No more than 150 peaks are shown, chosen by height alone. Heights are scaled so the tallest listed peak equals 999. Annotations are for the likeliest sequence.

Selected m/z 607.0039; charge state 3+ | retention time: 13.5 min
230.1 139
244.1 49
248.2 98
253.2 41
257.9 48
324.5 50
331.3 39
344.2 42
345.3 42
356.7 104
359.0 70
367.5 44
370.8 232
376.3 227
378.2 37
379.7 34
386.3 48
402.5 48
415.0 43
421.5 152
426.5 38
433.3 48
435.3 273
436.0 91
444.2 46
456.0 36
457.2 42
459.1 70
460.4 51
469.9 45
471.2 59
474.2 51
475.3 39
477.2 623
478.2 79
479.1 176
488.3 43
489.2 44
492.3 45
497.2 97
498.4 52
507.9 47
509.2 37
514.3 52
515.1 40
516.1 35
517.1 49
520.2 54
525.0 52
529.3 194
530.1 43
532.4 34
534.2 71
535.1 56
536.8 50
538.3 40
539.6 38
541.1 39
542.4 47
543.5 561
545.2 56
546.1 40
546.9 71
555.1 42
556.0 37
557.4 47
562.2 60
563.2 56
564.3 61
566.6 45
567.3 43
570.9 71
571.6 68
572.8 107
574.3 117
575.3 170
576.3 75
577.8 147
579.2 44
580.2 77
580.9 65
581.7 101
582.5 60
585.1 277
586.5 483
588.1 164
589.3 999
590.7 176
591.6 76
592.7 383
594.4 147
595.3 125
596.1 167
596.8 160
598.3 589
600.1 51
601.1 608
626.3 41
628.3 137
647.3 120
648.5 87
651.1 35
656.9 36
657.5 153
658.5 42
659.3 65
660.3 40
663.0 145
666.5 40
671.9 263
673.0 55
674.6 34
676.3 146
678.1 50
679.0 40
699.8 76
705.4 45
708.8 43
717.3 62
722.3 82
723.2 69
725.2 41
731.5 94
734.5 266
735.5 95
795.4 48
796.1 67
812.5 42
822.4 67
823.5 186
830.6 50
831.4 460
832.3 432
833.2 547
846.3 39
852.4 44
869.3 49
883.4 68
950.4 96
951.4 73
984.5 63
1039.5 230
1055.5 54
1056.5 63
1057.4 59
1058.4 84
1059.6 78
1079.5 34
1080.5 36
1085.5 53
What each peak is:
- y1 +K[+229.1629], 376.3
- y2 +T, 477.2
- y3 +K[+42.0106], 647.3
- y4 +S, 734.5
- y6 +SE, 950.4
- y7 +E, 1079.5
- b1 +[+229.1629]-R, 386.3
- b2 +Q, 514.3
- b4++ +PE, 370.8
- b5++ +E, 435.3
- b7 +SE, 1085.5
- b7++, 543.5
- b8++ +S, 586.5
- b9++ +K[+42.0106], 671.9
- b2-NH3, 497.2
- b3-NH3, 594.4
- b8-H2O++, 577.8
- b9-H2O++, 663.0
- b10++ or b4-H2O, 722.3
- parent-H2O+++, 601.1
- y2 iso1, 478.2
- y4 iso1, 735.5
- y6 iso1, 951.4
Sequence: [+229.1629]-RQPEESESK[+42.0106]TK[+229.1629]
Estimated confidence: high, 99%
Bonds covered: 8 of 10; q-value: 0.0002; Source protein: Protein SON (SON, P18583); Precursor neutral mass: 1817.990 Da; Order not shown by the fragments: P3-E4, S6-E7

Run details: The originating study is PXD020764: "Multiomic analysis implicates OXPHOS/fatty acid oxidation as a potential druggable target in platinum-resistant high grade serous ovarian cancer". Taxonomy: Homo sapiens. Experimental condition: material: cells; health: high grade serous ovarian cancer; extract: acetyl-lysine peptide enrichment (acetylome); multiplexed conditions: cell line pairs (platinum-sensitive and resistant), carboplatin 8 h, 24 h or vehicle, plus bridge channel. Peptides were produced with trypsin as the protease. Tandem mass spectra were obtained on Orbitrap Fusion by means of CID fragmentation. Fragment masses are of low resolution, good to about 0.5 m/z.